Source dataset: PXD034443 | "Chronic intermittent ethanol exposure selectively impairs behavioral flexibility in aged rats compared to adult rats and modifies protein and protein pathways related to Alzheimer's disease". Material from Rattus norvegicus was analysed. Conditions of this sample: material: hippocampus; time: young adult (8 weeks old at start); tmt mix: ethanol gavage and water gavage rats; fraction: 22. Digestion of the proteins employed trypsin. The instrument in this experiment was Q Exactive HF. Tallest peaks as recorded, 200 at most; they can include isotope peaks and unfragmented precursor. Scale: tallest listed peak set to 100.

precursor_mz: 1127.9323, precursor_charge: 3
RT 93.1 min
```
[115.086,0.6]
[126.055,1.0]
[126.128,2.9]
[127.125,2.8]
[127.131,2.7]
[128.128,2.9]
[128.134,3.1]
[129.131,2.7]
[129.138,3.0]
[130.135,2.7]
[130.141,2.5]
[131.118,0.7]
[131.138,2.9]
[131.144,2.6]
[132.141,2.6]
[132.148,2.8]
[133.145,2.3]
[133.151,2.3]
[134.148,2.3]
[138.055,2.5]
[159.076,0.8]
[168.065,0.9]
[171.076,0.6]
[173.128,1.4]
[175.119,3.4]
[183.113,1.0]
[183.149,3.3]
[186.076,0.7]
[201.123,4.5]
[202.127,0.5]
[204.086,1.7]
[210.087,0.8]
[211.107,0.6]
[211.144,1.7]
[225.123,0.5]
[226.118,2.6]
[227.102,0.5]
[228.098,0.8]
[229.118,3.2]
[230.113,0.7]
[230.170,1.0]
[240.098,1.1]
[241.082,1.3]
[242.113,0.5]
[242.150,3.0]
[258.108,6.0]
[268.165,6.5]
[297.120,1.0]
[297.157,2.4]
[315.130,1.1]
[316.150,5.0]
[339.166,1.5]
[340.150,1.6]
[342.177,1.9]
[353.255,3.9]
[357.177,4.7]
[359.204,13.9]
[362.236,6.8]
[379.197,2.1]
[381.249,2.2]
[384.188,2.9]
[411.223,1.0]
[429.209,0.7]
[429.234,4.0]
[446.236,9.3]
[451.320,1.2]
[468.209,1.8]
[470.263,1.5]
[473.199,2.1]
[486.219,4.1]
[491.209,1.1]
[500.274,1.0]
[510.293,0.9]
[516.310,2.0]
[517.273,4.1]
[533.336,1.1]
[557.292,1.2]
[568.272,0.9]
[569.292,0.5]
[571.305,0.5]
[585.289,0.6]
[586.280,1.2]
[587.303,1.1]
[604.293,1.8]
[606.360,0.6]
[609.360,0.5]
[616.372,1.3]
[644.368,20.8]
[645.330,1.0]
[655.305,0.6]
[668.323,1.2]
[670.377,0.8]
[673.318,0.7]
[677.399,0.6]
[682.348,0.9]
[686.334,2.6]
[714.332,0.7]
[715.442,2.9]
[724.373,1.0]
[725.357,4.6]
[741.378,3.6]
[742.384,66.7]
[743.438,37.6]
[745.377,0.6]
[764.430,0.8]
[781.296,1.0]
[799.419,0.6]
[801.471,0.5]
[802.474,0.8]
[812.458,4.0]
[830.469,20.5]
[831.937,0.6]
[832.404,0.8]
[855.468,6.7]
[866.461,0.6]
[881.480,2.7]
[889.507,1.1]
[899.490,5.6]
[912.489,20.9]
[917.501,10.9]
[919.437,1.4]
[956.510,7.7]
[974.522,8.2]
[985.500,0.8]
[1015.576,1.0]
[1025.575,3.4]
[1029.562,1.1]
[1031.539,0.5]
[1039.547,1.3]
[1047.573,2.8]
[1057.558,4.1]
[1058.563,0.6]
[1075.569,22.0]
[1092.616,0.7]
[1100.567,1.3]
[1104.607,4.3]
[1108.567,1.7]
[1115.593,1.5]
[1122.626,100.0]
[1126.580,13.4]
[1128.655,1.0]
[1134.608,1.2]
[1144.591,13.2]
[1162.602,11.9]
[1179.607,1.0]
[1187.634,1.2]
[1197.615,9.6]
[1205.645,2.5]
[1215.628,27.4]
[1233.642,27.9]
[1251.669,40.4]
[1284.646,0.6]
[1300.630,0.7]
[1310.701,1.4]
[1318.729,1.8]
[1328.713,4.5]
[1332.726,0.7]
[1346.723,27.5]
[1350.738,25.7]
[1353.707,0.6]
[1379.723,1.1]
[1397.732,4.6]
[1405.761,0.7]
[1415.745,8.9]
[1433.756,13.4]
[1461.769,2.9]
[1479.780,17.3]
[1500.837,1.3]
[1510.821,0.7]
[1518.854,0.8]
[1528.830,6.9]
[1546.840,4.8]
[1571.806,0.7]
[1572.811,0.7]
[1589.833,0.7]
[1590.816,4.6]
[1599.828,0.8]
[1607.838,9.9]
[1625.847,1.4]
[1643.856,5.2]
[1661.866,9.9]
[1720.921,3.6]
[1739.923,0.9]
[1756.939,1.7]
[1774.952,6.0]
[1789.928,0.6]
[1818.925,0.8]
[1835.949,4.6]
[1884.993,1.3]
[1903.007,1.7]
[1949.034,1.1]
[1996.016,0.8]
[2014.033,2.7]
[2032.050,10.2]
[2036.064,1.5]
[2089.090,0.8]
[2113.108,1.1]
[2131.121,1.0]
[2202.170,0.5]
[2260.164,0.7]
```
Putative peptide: [+304.2071]-GPGQVSSGTSALSLDLQEVEPLGLPQASPSR
Assignment confidence: 0.99
Modified residues: a TMTpro tag on the N-terminus
Chemical formula: C139[13C]7H242N38[15N]2O51
Calculated mass: 3380.7748 Da
Mass error: +0.1 ppm
Bonds covered: 28 of 30
Protein match: Enhancer of mRNA-decapping protein 4 (Edc4, Q3ZAV8)
Protein positions: 701-731
Protein's organism: Rattus norvegicus
Observed mass: 3380.775 Da
Peak identities: 175.119 y1 | 359.204 y3 | 446.236 y4 | 517.273 y5 | 645.330 y6 | 742.384 y7 | 855.468 y8 | 912.489 y9 | 1025.575 y10 | 1122.626 y11 | 1251.669 y12 | 1350.738 y13 | 1479.780 y14 | 1607.838 y15 | 1720.921 y16 | 1835.949 y17 | 1949.034 y18 | 2036.064 y19 | 362.236 b1 | 516.310 b3 | 644.368 b4 | 743.438 b5 | 830.469 b6 | 917.501 b7 | 974.522 b8 | 1075.569 b9 | 1162.602 b10 | 1233.642 b11 | 1346.723 b12 | 1433.756 b13 | 1546.840 b14 | 1661.866 b15 | 1774.952 b16 | 1903.007 b17 | 2032.050 b18 | 2131.121 b19 | 2260.164 b20 | 342.177 y3-NH3 | 429.209 y4-NH3 | 724.373 y7-H2O | 725.357 y7-NH3 | 1104.607 y11-H2O | 1332.726 y13-H2O | 1461.769 y14-H2O | 1589.833 y15-H2O | 1590.816 y15-NH3 | 1818.925 y17-NH3 | 2202.170 y21-H2O | 812.458 b6-H2O | 899.490 b7-H2O | 956.510 b8-H2O | 1057.558 b9-H2O | 1144.591 b10-H2O | 1215.628 b11-H2O | 1328.713 b12-H2O | 1415.745 b13-H2O | 1528.830 b14-H2O | 1643.856 b15-H2O | 1756.939 b16-H2O | 1884.993 b17-H2O | 2014.033 b18-H2O | 2113.108 b19-H2O | 616.372 a4 | 715.442 a5 | 802.474 a6 | 889.507 a7 | 1047.573 a9 | 1134.608 a10 | 1205.645 a11 | 1318.729 a12 | 1405.761 a13 | 1518.854 a14 | 159.076 internal-GT | 173.128 internal-LS-CO | 183.113 internal-LS-H2O | 183.149 internal-PL-CO | 201.123 internal-LS | 211.144 internal-PL | 226.118 internal-PQ | 227.102 internal-EP | 229.118 internal-LD | 230.113 internal-QE-CO | 240.098 internal-QE-H2O | 242.150 internal-LQ | 258.108 internal-QE | 268.165 internal-PLG | 297.157 internal-PQA | 316.150 internal-SLD | 357.177 internal-DLQ | 381.249 internal-PLGL | 384.188 internal-PQAS | 429.234 internal-LSLD | 470.263 internal-LDLQ | 486.219 internal-DLQE | 568.272 internal-PQASPS | 606.360 internal-PLGLPQ | 126.128 reporter | 127.125 reporter | 127.131 reporter | 128.128 reporter | 128.134 reporter | 129.131 reporter | 129.138 reporter | 130.135 reporter | 130.141 reporter | 131.138 reporter | 131.144 reporter | 132.141 reporter | 132.148 reporter | 133.145 reporter | 133.151 reporter | 134.148 reporter | 202.127 internal-LS isotope | 1058.563 b9-H2O isotope